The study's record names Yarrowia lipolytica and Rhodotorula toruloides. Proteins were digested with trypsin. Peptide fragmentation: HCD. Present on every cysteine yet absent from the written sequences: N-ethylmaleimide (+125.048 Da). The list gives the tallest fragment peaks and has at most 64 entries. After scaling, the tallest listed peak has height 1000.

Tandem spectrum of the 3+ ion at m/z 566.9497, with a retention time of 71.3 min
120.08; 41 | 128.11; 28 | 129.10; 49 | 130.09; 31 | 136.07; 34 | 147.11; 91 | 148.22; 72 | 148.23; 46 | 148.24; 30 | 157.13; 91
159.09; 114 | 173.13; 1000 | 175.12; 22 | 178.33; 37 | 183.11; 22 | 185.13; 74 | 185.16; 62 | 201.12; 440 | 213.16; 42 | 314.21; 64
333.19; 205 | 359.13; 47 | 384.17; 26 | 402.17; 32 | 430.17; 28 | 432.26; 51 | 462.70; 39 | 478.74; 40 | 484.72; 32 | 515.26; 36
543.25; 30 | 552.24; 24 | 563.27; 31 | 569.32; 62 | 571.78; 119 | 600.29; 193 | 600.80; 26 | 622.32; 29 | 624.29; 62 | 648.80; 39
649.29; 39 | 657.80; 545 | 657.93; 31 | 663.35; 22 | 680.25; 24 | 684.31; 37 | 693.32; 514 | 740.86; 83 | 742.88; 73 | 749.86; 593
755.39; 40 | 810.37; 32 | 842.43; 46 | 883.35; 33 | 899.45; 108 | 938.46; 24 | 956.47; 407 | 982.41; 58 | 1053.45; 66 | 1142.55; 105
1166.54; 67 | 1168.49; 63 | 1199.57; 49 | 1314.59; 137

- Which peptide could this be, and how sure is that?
  TVLAN(+0.98)GWGGSWHVWK [very strong, 99%]

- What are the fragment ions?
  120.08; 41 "?" | 128.11; 28 "?" | 129.10; 49 "y1-H2O" | 130.09; 31 "y1-NH3" | 136.07; 34 "?" | 147.11; 91 "y1" | 148.22; 72 "?" | 148.23; 46 "?" | 148.24; 30 "?" | 157.13; 91 "int(LA-CO)"
159.09; 114 "W immonium" | 173.13; 1000 "a2" | 175.12; 22 "?" | 178.33; 37 "?" | 183.11; 22 "b2-H2O" | 185.13; 74 "int(LA)" | 185.16; 62 "int(VL-CO)" | 201.12; 440 "b2" | 213.16; 42 "int(VL)" | 314.21; 64 "b3"
333.19; 205 "y2" | 359.13; 47 "int(N(+0.98)GW)" | 384.17; 26 "?" | 402.17; 32 "?" | 430.17; 28 "int(AN(+0.98)GW)" | 432.26; 51 "y3" | 462.70; 39 "?" | 478.74; 40 "y8^2+" | 484.72; 32 "?" | 515.26; 36 "?"
543.25; 30 "?" | 552.24; 24 "?" | 563.27; 31 "y9-NH3^2+" | 569.32; 62 "y4" | 571.78; 119 "y9^2+" | 600.29; 193 "y10^2+" | 600.80; 26 "?" | 622.32; 29 "?" | 624.29; 62 "?" | 648.80; 39 "y11-H2O^2+"
649.29; 39 "y11-NH3^2+" | 657.80; 545 "y11^2+" | 657.93; 31 "?" | 663.35; 22 "?" | 680.25; 24 "?" | 684.31; 37 "y12-H2O^2+" | 693.32; 514 "y12^2+" | 740.86; 83 "y13-H2O^2+" | 742.88; 73 "?" | 749.86; 593 "y13^2+"
755.39; 40 "y5" | 810.37; 32 "?" | 842.43; 46 "y6" | 883.35; 33 "?" | 899.45; 108 "y7" | 938.46; 24 "y8-H2O" | 956.47; 407 "y8" | 982.41; 58 "?" | 1053.45; 66 "?" | 1142.55; 105 "y9"
1166.54; 67 "?" | 1168.49; 63 "?" | 1199.57; 49 "y10" | 1314.59; 137 "y11"